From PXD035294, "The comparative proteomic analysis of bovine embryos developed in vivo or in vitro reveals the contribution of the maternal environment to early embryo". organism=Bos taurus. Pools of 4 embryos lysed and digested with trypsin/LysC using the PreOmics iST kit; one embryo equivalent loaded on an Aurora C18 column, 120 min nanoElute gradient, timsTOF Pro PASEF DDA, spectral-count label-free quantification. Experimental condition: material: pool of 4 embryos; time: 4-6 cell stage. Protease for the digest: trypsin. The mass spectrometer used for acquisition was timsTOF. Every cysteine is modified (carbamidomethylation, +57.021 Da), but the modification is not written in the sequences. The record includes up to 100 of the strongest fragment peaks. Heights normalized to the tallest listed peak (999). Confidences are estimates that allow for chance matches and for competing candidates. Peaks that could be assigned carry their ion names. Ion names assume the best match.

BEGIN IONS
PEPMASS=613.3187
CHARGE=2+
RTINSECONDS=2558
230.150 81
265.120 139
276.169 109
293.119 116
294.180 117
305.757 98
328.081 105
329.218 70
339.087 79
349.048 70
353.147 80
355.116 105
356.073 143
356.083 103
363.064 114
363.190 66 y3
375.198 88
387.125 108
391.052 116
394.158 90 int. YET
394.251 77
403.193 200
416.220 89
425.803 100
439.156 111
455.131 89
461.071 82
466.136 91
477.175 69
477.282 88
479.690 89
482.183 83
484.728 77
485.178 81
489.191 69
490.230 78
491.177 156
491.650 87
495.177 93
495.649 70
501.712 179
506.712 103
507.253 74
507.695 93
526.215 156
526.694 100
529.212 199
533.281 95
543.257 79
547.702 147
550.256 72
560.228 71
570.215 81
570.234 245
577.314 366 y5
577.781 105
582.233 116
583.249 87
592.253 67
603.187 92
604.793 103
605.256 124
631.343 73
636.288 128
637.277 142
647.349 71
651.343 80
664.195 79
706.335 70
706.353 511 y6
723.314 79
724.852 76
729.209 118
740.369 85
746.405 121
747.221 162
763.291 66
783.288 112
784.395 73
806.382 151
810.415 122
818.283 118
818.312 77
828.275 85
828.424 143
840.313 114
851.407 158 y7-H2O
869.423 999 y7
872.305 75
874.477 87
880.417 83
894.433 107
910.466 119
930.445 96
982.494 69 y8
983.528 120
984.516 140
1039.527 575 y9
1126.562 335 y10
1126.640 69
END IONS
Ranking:
#1 VSGLYETLESK (0.99)
Mods: none | Elemental formula: C54H88N12O20 | Precursor error: -0.8 ppm | Explained intensity: 25% | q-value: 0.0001 | Measured neutral mass: 1224.623 Da